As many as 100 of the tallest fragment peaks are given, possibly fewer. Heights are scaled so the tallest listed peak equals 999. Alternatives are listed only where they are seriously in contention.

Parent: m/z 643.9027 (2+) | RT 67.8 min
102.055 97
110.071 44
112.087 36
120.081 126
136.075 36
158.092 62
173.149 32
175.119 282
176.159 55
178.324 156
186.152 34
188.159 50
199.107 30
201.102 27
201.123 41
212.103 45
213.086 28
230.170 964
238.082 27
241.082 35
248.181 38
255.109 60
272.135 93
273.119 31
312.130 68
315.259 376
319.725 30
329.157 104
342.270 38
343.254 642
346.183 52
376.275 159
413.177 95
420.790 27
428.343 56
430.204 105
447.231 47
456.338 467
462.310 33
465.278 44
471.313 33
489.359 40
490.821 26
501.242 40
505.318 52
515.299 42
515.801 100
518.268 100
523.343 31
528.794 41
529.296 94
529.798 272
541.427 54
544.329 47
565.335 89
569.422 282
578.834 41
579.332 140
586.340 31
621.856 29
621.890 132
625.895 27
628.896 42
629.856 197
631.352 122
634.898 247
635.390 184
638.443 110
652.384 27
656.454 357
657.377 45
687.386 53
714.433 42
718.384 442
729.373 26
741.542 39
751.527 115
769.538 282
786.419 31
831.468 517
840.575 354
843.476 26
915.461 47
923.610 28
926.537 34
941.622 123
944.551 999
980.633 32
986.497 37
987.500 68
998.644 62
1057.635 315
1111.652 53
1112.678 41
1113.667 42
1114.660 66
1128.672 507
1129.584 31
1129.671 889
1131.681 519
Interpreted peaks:
112.087 imm. R-NH3
158.092 y1-NH3
175.119 y1
201.123 IS internal
230.170 cleaved tag
255.109 TGN-H2O internal
272.135 y2-NH3
273.119 TGN internal
315.259 a1
329.157 y3-NH3
343.254 b1
346.183 y3
428.343 a2
430.204 y4-NH3
447.231 y4
456.338 b2
501.242 y5-NH3
518.268 y5
541.427 a3
569.422 b3
631.352 y6
634.898 precursor-H2O^2
635.390 precursor-NH3^2
638.443 b4-H2O
656.454 b4
718.384 y7
741.542 a5
751.527 b5-H2O
769.538 b5
831.468 y8
840.575 b6
923.610 b7-H2O
926.537 y9-H2O
941.622 b7
944.551 y9
980.633 b8-H2O
998.644 b8
1112.678 b9
Peptide: [TMT6plex]-ILISLATGNR
Posterior probability: 0.99
Chemical formula: C54[13C]4H104N15[15N]O16
Theoretical neutral mass: 1285.7921 Da
Mass error: -1.0 ppm
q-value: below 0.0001
Precursor neutral mass: 1285.791 Da
Order taken from the database: none

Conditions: Species: Mus musculus. The sample: strain: C57BL/6J; material: quadriceps muscle; extract: TiO2 phosphopeptide enrichment (acetyl-lysine flow-through); sex: female; mixed groups: young, aged, aged + Corylin, pooled reference. Digestion protease: trypsin. Instrument | Orbitrap Fusion Lumos.